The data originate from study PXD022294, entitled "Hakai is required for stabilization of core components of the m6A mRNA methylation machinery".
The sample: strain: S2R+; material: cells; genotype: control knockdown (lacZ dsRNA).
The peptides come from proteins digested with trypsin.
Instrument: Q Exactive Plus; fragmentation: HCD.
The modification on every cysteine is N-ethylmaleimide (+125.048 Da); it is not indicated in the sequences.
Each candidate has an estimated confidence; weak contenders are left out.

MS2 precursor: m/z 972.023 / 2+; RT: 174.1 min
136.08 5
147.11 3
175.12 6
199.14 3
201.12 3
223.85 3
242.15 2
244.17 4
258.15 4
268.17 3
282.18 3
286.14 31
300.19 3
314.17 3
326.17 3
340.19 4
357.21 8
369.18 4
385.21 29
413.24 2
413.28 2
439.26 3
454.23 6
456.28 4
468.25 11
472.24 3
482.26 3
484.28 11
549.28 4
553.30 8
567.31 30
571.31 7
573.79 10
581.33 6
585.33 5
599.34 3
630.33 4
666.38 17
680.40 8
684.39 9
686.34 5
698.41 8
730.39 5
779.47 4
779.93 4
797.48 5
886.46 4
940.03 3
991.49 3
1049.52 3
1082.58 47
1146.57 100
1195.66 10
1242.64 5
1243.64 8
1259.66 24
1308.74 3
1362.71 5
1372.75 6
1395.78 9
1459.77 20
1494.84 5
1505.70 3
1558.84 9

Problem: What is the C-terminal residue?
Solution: The residue is arginine (R).

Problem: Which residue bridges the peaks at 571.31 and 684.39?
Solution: Between the peaks lies a gap of 113.08, matching leucine or isoleucine (L/I), for which the residue mass is 113.08.

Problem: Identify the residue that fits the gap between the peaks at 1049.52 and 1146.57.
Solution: The interval measures 97.05 and matches proline (P), residue mass 97.05.

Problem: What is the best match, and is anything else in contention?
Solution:
1. ADVVVSLLPYSLHGM(+15.99)VAR	99%

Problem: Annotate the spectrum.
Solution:
- 136.08: immonium Y
- 175.12: y1
- 199.14: VV internal
- 201.12: SL internal
- 258.15: a3
- 282.18: VSL-H2O internal
- 286.14: b3
- 300.19: VSL internal
- 314.17: DVV internal
- 357.21: a4
- 385.21: b4
- 413.24: DVVV internal
- 413.28: VSLL internal
- 456.28: a5
- 484.28: b5
- 549.28: y5
- 553.30: b6-H2O
- 571.31: b6
- 573.79: y10^2+
- 630.33: y11^2+
- 666.38: b7-H2O
- 684.39: b7
- 686.34: y6
- 730.39: y13^2+
- 779.47: b8-H2O
- 779.93: y14^2+
- 797.48: b8
- 886.46: y8
- 940.03: precursor-CH4SO^2+
- 1049.52: y9
- 1082.58: y10-CH4SO
- 1146.57: y10
- 1195.66: y11-CH4SO
- 1242.64: y11-NH3
- 1259.66: y11
- 1308.74: y12-CH4SO
- 1372.75: y12
- 1395.78: y13-CH4SO
- 1459.77: y13
- 1494.84: y14-CH4SO
- 1558.84: y14